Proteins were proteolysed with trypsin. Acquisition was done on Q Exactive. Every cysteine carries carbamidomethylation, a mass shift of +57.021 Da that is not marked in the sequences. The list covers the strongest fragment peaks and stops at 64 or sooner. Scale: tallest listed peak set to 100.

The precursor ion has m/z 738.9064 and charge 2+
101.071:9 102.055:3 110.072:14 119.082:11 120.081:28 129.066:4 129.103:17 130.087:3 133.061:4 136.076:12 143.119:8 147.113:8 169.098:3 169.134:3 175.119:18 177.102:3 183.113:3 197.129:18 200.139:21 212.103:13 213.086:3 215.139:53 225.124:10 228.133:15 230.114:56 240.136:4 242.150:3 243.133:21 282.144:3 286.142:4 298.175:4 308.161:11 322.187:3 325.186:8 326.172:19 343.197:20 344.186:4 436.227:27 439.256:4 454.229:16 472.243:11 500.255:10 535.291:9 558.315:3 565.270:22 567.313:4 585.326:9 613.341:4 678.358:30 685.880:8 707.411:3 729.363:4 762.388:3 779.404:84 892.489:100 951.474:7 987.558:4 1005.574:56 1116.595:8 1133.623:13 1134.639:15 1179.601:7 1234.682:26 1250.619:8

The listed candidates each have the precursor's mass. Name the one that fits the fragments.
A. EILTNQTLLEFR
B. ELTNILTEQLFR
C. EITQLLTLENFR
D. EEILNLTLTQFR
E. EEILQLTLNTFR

EITQLLTLENFR, choice C. b and y ions matched: 4 for A, 7 for B, 15 for C, 2 for D and 2 for E.

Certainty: confident
Annotated peaks: [(101.071, "imm Q"), (102.055, "a1"), (120.081, "imm F"), (175.119, "y1"), (212.103, "internal TQ-H2O"), (215.139, "a2"), (225.124, "b2-H2O"), (230.114, "internal TQ"), (242.150, "internal QL"), (243.133, "b2"), (322.187, "y2"), (325.186, "internal ITQ-H2O"), (326.172, "b3-H2O"), (343.197, "internal ITQ"), (344.186, "b3"), (436.227, "y3"), (454.229, "b4-H2O"), (472.243, "b4"), (558.315, "y9-H2O^2"), (565.270, "y4"), (567.313, "y9^2"), (585.326, "b5"), (678.358, "y5"), (762.388, "y6-NH3"), (779.404, "y6"), (892.489, "y7"), (987.558, "y8-H2O"), (1005.574, "y8"), (1116.595, "y9-NH3"), (1133.623, "y9"), (1234.682, "y10")]